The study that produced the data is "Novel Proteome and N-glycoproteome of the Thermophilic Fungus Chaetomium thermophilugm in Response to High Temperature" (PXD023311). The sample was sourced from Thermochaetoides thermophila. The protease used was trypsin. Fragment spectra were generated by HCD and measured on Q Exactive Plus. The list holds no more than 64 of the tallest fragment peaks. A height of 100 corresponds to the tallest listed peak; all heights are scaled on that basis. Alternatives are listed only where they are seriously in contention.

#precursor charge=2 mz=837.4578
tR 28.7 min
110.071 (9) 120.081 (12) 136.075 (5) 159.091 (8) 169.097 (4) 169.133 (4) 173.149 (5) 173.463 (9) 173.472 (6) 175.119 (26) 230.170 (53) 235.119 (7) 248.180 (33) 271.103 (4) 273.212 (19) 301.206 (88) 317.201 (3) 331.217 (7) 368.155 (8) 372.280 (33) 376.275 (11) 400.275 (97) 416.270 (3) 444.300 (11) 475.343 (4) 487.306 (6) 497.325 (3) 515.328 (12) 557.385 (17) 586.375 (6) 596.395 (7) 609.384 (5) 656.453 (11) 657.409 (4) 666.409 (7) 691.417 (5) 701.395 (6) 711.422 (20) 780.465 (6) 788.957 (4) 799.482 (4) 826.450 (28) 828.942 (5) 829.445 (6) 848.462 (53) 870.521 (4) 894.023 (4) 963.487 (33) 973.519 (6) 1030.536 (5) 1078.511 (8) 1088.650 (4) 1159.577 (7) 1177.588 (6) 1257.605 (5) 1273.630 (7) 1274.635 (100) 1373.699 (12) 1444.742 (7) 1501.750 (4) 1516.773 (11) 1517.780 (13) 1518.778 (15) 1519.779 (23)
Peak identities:
  175.12 y1 +R
  515.33 y4 +NLL
  701.40 y6 +GE
  848.46 y7 +F
  963.49 y8 +D
  1078.51 y9 +D
  1177.59 y10 +V
  1274.64 y11 +P
  1373.70 y12 +V
  301.21 b1 +(+229.16)-A
  400.28 b2 +V
  497.33 b3 +P
  596.40 b4 +V
  711.42 b5 +D
  826.45 b6 +D
  973.52 b7 +F
  1030.54 b8 +G
  1159.58 b9 +E
  1273.63 b10 +N
  1257.61 y11-NH3
  273.21 a1
  372.28 a2
  828.94 parent-NH3++
  120.08 immonium F
  230.17 tag ion
  829.45 parent-NH3++ isotope
Proposed peptides:
- (+229.16)-AVPVDDFGENLLR: 0.99
Mods: a TMT 6/10/11-plex tag on the N-terminus
Molecular formula: C72[13C]4H121N18[15N]O23
Mass error: +1.4 ppm
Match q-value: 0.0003
Species: Chaetomium thermophilum
Observed mass: 1672.901 Da